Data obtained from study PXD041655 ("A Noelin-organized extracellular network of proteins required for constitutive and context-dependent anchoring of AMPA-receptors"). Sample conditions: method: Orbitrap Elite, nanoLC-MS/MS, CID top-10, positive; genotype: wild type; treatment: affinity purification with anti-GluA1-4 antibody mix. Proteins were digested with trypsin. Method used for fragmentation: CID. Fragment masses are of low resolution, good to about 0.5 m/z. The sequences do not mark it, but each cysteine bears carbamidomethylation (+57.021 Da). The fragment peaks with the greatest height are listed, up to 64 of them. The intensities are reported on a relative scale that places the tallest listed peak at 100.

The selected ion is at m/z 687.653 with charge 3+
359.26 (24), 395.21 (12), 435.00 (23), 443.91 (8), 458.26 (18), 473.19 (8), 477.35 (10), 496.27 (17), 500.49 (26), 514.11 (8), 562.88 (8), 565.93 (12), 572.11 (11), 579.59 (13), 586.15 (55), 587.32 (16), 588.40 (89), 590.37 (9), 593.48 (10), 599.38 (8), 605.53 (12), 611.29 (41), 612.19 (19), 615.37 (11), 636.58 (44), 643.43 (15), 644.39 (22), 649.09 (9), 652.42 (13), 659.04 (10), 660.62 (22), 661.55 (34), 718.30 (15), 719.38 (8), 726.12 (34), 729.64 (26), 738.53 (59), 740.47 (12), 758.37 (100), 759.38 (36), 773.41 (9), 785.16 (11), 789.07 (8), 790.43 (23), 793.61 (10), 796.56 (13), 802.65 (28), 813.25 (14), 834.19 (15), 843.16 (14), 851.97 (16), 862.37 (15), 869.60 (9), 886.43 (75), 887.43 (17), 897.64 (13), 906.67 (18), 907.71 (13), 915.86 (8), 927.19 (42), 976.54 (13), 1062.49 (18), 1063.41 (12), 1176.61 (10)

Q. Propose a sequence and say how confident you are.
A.
1. MVQVQGM[+15.9949]TGNIQFDTYGR, probability 99%

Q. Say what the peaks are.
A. 359.26 b3, 395.21 y3, 443.91 y7++, 458.26 b4, 496.27 y4, 500.49 y8++, 586.15 y10++, 588.40 b11++, 611.29 y5, 612.19 y5 13C, 615.37 a6, 636.58 y11++, 643.43 b6 or b12-H2O++, 652.42 b12++, 726.12 b13++, 738.53 y13++, 758.37 y6, 759.38 y6 13C, 790.43 b7, 802.65 y14++, 834.19 b15++, 851.97 y15++, 886.43 y7, 887.43 y7 13C, 915.86 y16++ or b16++, 1062.49 b10, 1063.41 b10 13C

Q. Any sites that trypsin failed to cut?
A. There are none.

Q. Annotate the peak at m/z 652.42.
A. m/z 652.42 corresponds to b12++, i.e. the first 12 residues (MVQVQGMTGNIQ), charge 2+.

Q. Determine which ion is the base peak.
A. m/z 758.37: y6, the last 6 residues (FDTYGR), charge 1+.